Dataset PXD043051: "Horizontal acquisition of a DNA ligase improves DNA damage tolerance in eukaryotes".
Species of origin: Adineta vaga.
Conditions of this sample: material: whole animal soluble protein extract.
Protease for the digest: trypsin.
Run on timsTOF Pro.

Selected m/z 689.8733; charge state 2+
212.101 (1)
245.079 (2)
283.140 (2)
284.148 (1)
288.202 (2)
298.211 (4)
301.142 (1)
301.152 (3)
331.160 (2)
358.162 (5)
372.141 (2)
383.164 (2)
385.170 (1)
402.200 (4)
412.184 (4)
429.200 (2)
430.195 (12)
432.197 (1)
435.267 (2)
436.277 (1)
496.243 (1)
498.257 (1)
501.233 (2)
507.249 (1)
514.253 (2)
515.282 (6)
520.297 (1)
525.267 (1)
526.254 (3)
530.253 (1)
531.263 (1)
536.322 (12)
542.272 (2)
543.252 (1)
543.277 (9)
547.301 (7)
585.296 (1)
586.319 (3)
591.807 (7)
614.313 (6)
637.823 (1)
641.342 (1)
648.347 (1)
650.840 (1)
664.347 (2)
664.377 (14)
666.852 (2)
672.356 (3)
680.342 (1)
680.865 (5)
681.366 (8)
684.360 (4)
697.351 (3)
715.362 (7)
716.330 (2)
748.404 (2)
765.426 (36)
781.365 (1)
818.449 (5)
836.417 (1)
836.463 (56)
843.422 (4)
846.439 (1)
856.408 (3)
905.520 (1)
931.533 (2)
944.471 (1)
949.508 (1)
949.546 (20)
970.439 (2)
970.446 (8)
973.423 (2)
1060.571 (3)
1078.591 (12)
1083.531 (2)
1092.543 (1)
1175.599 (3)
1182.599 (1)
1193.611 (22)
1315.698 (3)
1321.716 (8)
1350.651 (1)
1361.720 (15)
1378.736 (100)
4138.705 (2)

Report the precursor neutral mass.
Multiplying (m/z − 1.00728) by 2 gives a neutral mass of 1377.732 Da.

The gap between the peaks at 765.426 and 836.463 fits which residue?
The distance between the peaks is 71.037, which fits the residue mass of alanine (A), 71.037.

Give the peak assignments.
parent = 1378.74 | y7 = 836.46 | y6 = 765.43 | y10 = 1193.61 | y8 = 949.55 | y5 = 664.38 | y9 = 1078.59 | b4 = 430.20 | y4 = 536.32 | b5 = 543.28 | y11 = 1321.72 | parent-NH3^2+ = 681.37 | b7 = 715.36 | b6 = 614.31 | a5 = 515.28 | parent-H2O^2+ = 680.87 | internal DEL = 358.16 | y7-H2O = 818.45 | b4-H2O = 412.18 | b8 = 843.42 | a4 = 402.20 | b5-NH3 = 526.25 | y9-H2O = 1060.57 | b3 = 301.15 | b7-H2O = 697.35 | y10-H2O = 1175.60 | a6 = 586.32 | y2 = 288.20 | y3 = 435.27 | internal DELA = 429.20 | y6-NH3 = 748.40 | y8-H2O = 931.53 | b3-H2O = 283.14 | internal TQT = 331.16 | b5-H2O = 525.27 | b9 = 944.47

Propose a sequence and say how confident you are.
GKDELATQTFIR 0.99